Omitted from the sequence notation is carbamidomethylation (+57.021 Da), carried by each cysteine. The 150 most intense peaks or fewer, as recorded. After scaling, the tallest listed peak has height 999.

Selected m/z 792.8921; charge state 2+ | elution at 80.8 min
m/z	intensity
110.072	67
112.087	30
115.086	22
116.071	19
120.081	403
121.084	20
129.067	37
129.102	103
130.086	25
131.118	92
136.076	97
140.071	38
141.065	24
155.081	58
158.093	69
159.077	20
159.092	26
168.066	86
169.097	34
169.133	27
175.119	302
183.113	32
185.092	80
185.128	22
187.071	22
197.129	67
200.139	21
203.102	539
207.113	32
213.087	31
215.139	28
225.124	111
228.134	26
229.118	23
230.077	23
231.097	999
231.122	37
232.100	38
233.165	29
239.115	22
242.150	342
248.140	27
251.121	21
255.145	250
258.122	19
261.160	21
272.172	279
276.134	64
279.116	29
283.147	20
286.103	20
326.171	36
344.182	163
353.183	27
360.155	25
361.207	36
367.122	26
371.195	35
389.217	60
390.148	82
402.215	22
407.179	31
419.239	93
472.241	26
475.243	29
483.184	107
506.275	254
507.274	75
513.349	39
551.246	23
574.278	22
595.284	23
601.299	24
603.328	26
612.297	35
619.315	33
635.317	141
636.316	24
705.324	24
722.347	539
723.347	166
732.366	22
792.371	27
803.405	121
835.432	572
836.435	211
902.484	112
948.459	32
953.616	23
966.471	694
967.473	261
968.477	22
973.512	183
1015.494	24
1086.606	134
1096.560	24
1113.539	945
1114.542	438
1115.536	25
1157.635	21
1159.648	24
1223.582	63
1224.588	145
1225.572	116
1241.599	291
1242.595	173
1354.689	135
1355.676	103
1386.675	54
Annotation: b2+ at 231.097, y9+ at 1113.539, y8+ at 966.471, y7+ at 835.432, a2+ at 203.102, y6+ at 722.347, y9+ 13C at 1114.542, imm. F at 120.081, internal-LQ at 242.150, y1+ at 175.119, y10+ at 1241.599, y2+ at 272.172, y8+ 13C at 967.473, y4+ at 506.275, y2-NH3+ at 255.145, y7+ 13C at 836.435, y10+ 13C at 1242.595, y6+ 13C at 723.347, b3+ at 344.182, y5+ at 635.317, y11+ at 1354.689, y3+ at 419.239, y4+ 13C at 507.274, y1-NH3+ at 158.093, internal-QF at 276.134, y10-H2O+ at 1223.582, internal-LQF at 389.217, b2+ 13C at 232.100, b3-H2O+ at 326.171, internal-ELQ at 371.195, y10-H2O++ at 612.297, b5+ at 619.315, y8-H2O+ at 948.459, b2-H2O+ at 213.087, imm. R-NH3 at 112.087, internal-FM at 279.116, internal-QF-CO at 248.140, internal-ELQ-H2O at 353.183, b4+ at 472.241, y9+ 13C2 at 1115.536, y6-NH3+ at 705.324, b5-H2O+ at 601.299, y5+ 13C at 636.316, y8+ 13C2 at 968.477, y3-NH3+ at 402.215, internal-FM-CO at 251.121, imm. F 13C at 121.084
Candidate: TELQFMLSESFPR (very high)
PTMs: none; Chemical formula: C71H109N17O22S; Calculated monoisotopic mass: 1583.7654 Da; Mass error: +2.7 ppm; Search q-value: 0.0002; Protein: phosphoenolpyruvate--protein phosphotransferase (SAMN04488557_3643, A0A1I7NUA9); Position in protein: 484-496; Observed mass: 1583.770 Da; Residues the ladder does not order: T1-E2

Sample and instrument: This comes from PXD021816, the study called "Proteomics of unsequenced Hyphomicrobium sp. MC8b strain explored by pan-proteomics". Sample source (organism): Hyphomicrobium sp. MC8b. Proteins were cut into peptides with trypsin. MS instrument: Q Exactive HF.